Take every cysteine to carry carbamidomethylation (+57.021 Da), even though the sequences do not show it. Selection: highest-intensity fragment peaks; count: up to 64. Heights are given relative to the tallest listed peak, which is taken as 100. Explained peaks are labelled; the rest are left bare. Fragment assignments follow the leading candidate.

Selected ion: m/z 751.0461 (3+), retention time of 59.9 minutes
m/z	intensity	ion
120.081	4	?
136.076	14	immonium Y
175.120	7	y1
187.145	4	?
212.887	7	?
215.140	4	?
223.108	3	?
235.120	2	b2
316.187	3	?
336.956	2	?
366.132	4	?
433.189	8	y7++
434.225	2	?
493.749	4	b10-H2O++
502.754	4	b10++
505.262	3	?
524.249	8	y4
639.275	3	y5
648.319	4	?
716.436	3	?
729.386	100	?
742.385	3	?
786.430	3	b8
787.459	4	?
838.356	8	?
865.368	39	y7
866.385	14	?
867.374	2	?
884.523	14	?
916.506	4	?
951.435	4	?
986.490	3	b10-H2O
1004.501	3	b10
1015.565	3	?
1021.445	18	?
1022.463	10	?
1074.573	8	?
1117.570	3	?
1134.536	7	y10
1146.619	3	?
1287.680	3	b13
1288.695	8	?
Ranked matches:
- PHPGVVAQMSLLGVPEDAYDR (0.99)
Modified residues: none
Precursor mass error: +2.7 ppm
Species: Brucella abortus
Precursor neutral mass: 2250.116 Da
Stretches of unproven order: P1-H2, P3-Q8, M9-S10, L12-G13, P15-E16, A18-D20

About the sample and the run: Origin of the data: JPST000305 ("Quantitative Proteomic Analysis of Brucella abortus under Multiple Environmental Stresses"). Sample: Brucella abortus. Conditions of this sample: strain: 104-M; material: cells. Protease: trypsin. The peptides were measured on Q Exactive.